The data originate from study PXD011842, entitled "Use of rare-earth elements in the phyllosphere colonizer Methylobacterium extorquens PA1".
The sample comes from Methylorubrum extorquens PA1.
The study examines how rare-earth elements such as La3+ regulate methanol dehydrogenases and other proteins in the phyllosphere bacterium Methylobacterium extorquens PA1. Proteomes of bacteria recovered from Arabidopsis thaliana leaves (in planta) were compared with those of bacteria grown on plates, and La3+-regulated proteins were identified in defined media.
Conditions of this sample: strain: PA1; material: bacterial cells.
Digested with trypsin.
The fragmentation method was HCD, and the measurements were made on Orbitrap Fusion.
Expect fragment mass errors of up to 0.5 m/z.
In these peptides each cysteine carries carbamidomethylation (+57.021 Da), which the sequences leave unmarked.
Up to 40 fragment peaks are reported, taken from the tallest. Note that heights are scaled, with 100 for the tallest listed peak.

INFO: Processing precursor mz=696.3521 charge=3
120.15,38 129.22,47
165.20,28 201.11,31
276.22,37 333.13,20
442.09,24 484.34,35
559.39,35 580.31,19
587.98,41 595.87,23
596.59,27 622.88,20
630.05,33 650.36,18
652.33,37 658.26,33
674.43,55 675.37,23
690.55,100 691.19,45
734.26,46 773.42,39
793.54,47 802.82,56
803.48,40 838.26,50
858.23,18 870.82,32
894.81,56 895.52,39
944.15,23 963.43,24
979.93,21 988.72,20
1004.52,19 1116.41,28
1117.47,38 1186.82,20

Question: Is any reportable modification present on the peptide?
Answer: None to report.

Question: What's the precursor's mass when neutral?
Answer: 2086.034 Da, found by subtracting 1.00728 from the m/z and multiplying the difference by 3.

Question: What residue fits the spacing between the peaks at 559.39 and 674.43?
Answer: The observed gap, 115.04, agrees with the residue mass of aspartate (D), 115.03.

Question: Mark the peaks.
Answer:
- 559.39: y5
- 674.43: y6 +D
- 773.42: y7 +V
- 580.31: y10²⁺ +EEK
- 652.33: y12²⁺ +GS
- 734.26: y13²⁺ +Y
- 802.82: y14²⁺ +H
- 838.26: y15²⁺ +A
- 894.81: y16²⁺ +L
- 944.15: y17²⁺ +V
- 630.05: y17³⁺
- 979.93: y18²⁺ +A
- 201.11: b2 +EA
- 484.34: b5 +VLA
- 658.26: b12²⁺
- 690.55: precursor-H2O³⁺
- 675.37: y6+i

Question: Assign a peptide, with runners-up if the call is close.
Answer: EAVLAHYGSEEKVDAALER, probability 99%

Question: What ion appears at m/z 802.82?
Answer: It is y14²⁺ at m/z 802.82: the last 14 residues (HYGSEEKVDAALER), charge 2+.

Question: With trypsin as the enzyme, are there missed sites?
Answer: Yes, 1; the enzyme did not cut after K12.